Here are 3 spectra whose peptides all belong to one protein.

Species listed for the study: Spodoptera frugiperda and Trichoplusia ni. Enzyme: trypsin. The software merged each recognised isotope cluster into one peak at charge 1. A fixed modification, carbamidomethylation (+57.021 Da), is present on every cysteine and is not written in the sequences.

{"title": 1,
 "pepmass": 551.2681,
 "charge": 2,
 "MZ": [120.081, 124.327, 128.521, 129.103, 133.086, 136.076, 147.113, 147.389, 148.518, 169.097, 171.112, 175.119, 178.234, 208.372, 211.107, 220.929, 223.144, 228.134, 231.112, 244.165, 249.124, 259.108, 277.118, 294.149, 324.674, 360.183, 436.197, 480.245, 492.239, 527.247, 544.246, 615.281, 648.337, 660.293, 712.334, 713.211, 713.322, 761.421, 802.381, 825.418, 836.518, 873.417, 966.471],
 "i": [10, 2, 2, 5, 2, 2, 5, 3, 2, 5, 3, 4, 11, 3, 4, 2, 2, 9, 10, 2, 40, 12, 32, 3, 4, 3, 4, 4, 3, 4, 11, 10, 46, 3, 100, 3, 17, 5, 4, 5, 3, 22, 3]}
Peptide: EFLPASYM[Oxidation]K
Probability correct: 99%
Fragment annotation:
  712.334 y6
  648.337 y6-64
  249.124 a2
  277.118 b2
  259.108 b2-18
  544.246 y4
  615.281 y5
  120.081 imm(F)
  761.421 y7-64
  129.103 y1-18
  169.097 internal-PA
  825.418 y7
  147.113 y1
  480.245 y4-64
  294.149 y2
  136.076 imm(Y)

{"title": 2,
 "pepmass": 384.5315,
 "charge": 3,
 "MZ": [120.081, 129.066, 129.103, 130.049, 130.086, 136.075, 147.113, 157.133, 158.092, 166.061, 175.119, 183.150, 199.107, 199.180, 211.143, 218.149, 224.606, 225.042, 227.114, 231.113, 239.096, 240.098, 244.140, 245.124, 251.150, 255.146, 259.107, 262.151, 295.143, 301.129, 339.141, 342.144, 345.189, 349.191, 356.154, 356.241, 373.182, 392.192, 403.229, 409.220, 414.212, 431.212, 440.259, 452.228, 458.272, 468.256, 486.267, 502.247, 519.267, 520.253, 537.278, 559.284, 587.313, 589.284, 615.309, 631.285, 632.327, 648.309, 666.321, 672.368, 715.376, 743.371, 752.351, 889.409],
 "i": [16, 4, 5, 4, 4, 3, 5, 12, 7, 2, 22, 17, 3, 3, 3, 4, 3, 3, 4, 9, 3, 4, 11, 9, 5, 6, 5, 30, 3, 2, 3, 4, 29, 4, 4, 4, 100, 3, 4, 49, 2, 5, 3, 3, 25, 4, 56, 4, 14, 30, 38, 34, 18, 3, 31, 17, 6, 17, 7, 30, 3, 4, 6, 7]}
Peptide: RSELEQFSR
Probability correct: 99%
Fragment annotation:
  373.182 b3
  486.267 b4
  409.220 y3
  537.278 y4
  615.309 b5
  520.253 y4-17
  262.151 y2
  345.189 a3
  458.272 a4
  175.119 y1
  587.313 a5
  648.309 y5-18
  120.081 imm(F)
  519.267 y4-18
  244.140 b2
  245.124 y2-17
  158.092 y1-17
  666.321 y5
  356.154 b3-17
  743.371 b6
  227.114 b2-17
  468.256 b4-18
  392.192 y3-17
  715.376 a6

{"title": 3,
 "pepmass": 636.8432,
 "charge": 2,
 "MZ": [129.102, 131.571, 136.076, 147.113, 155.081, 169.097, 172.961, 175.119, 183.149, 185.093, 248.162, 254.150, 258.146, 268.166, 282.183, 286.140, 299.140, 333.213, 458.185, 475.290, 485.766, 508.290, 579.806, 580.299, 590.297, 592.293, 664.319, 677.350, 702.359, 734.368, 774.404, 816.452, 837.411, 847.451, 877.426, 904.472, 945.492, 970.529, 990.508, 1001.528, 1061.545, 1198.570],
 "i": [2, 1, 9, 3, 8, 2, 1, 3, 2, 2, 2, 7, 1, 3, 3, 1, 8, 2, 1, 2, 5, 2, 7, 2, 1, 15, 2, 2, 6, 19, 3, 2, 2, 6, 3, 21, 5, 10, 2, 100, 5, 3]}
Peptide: ASLPGLGSDAASVK
Probability correct: 99%
Fragment annotation:
  1001.528 y11
  904.472 y10
  734.368 y8
  155.081 internal-PG
  254.150 b3-18
  847.451 y9
  268.166 internal-LPG
  147.113 y1
  475.290 y5
  129.102 y1-18
  333.213 y3
  677.350 y7
  258.146 internal-LGS

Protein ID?
Talin-1 isoform X1 (LOC113499982, A0A7E5W6Y1, Trichoplusia ni).